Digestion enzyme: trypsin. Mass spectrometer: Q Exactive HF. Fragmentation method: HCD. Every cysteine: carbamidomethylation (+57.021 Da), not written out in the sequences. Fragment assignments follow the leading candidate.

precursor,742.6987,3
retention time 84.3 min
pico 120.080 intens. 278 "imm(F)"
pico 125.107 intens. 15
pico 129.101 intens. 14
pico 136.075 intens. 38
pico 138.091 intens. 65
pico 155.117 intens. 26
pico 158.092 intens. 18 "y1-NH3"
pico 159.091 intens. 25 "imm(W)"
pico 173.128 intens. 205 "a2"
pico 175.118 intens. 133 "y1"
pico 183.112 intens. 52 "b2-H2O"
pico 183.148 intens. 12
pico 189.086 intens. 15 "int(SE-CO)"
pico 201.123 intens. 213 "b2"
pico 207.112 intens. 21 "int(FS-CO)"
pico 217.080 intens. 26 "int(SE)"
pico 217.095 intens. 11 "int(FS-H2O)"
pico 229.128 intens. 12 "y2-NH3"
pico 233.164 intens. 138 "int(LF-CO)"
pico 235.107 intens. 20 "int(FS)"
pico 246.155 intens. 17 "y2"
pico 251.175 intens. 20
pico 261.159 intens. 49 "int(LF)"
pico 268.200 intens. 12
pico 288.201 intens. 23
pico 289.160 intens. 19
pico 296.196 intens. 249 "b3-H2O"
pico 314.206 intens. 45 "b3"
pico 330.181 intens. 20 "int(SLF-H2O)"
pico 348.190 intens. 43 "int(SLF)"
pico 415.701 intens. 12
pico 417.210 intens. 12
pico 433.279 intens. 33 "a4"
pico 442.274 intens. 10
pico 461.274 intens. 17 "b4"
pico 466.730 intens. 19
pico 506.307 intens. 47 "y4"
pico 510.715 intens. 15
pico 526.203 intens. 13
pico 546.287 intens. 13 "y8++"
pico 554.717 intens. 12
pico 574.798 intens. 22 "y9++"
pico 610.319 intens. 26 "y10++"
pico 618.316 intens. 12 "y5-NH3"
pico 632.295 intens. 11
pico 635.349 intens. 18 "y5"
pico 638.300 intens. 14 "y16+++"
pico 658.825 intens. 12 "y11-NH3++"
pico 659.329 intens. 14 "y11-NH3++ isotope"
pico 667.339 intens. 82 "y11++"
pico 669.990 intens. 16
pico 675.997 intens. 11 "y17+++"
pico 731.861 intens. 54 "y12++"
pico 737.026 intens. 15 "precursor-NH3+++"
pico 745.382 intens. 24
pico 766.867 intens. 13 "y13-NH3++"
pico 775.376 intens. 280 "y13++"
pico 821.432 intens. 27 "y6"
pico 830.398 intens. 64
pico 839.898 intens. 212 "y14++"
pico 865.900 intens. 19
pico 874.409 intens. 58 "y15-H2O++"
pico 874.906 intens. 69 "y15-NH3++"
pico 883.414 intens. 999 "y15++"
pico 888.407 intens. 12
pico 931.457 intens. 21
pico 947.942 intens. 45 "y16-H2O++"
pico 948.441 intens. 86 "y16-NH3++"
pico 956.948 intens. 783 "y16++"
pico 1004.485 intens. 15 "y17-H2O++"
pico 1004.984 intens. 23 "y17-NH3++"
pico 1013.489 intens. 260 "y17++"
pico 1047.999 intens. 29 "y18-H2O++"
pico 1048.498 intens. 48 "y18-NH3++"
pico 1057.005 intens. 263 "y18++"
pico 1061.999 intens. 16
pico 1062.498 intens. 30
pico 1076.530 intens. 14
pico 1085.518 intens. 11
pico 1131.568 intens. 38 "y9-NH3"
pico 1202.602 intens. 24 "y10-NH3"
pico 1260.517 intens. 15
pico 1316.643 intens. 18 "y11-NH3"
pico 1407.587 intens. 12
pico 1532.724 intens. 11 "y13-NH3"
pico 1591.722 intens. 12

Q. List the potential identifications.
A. LSLFSESENAGNRWEFLAR
Confidence: 99%